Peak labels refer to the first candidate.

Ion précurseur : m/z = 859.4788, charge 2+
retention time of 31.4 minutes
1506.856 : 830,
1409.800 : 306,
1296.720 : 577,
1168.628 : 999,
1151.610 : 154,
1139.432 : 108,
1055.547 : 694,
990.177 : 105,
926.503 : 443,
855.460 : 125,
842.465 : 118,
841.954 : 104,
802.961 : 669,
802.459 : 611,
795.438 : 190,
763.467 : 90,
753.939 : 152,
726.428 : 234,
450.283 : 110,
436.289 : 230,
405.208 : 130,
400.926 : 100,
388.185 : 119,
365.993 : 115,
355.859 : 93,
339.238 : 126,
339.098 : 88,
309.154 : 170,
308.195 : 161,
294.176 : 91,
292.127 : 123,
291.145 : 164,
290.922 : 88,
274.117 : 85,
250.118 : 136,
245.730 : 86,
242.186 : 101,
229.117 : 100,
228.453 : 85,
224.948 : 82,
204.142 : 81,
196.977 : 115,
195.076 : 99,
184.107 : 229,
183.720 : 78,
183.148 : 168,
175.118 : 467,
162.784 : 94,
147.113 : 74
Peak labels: 175.118 y1, 450.283 y3, 726.428 y5, 855.460 y6, 926.503 y7, 1055.547 y8, 1168.628 y9, 1296.720 y10, 1409.800 y11, 1506.856 y12, 753.939 y12 2+, 802.459 y13 2+, 309.154 b3, 1151.610 y9-NH3, 195.076 b2-NH3, 291.145 b3-H2O, 292.127 b3-NH3, 405.208 b4-NH3, 184.107 a2, 242.186 int(LK), 308.195 int(PPL), 339.238 int(PLK), 436.289 int(PPLK), 802.961 y13 2+ 13C
Peptide candidates: {"NPPLKLEAEYIFKR": "99%"}
PTMs: none
Calculated mass: 1716.9563 Da
Explained intensity: 75%
Cleavages seen: 11 of 13
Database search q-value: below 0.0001
Taxon: Flavobacterium johnsoniae
Residues the ladder does not order: Y10-I11, F12-K13

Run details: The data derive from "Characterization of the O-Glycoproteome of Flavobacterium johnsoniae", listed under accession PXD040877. Organism(s): Flavobacterium johnsoniae UW101. The sample: strain: UW101; material: soluble fraction; extract: SDS-PAGE gel bands, trypsin digest. The digest was prepared with trypsin. Which instrument? Orbitrap Fusion Lumos.